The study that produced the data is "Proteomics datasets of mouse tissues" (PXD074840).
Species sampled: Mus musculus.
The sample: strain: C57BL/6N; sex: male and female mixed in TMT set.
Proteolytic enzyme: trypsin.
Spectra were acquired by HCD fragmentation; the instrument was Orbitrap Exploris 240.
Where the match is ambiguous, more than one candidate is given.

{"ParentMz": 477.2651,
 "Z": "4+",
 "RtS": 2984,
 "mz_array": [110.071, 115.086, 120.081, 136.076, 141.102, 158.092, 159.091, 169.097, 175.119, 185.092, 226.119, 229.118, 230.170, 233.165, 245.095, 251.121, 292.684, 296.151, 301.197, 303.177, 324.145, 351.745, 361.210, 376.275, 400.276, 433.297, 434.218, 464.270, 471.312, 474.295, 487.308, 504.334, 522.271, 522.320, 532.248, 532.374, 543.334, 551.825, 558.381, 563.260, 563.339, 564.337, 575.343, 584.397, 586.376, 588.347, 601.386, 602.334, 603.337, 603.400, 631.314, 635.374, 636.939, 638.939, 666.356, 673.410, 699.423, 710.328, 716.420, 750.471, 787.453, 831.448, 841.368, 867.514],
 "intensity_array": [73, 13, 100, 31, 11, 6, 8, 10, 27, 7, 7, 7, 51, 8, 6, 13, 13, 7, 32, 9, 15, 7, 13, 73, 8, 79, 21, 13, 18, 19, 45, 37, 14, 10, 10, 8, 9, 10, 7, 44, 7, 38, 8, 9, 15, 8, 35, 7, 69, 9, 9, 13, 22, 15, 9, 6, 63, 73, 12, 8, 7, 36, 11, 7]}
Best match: [+229.1629]-FSVSTMHHFGLGK[+229.1629]
Match probability: 0.99
Precursor error: -1.2 ppm | Intensity explained: 31% | Backbone bonds with an ion: 6 of 12 | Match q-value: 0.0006 | Source protein: Cytochrome P450 (Cyp2d22, Q9JKY7) | Residues: 137-149
Fragment matches: 120.081 Imm-F, 433.297 y2, 376.275 y1, 110.071 Imm-H, 230.170 cleaved tag, 586.376 y4-NH3, 464.270 b2, 603.400 y4, 750.471 y5, 563.339 b3
Likely interfering peptide: [+229.1629]-MLEIDPQK[+229.1629] [z=3] - 474.295 b2, 504.334 y2, 601.386 y3, 603.337 b3, 716.420 b4, 831.448 b5